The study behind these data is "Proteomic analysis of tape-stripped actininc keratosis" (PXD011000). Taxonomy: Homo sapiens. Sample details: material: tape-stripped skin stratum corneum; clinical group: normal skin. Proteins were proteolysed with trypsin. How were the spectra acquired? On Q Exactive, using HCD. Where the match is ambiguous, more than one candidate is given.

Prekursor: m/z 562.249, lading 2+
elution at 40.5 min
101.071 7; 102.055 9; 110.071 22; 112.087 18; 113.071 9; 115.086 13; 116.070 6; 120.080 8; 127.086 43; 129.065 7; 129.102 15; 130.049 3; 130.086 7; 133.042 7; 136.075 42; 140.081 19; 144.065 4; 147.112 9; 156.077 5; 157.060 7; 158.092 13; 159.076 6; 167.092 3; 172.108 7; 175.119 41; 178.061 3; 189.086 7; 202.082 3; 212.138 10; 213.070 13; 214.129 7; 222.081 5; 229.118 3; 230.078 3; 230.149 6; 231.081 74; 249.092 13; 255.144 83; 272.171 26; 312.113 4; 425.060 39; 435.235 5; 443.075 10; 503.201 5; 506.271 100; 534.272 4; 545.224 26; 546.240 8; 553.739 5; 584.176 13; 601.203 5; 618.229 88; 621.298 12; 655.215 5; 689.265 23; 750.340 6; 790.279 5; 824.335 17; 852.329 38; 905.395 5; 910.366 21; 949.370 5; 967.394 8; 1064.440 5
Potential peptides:
- (cam)-RC(cam)EDAYPR (fairly confident, 85%)
Calculated mass: 1122.4876 Da | Share of listed intensity explained: 54% | Bond coverage: 7 of 7 | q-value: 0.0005 | From protein: Kallikrein-5 (KLK5, Q9Y337) | Protein positions: 216-223 | Neutral mass: 1122.483 Da
Identified fragments:
- 102.06: E immonium
- 112.09: R-NH3 immonium
- 133.04: C(cam) immonium
- 136.08: Y immonium
- 158.09: y1-NH3
- 175.12: y1
- 214.13: b1
- 255.14: y2-NH3
- 272.17: y2
- 435.24: y3
- 503.20: b3
- 506.27: y4
- 553.74: precursor-NH3²⁺
- 601.20: b4-NH3
- 618.23: b4
- 621.30: y5
- 689.27: b5
- 750.34: y6
- 824.34: a6
- 852.33: b6
- 910.37: y7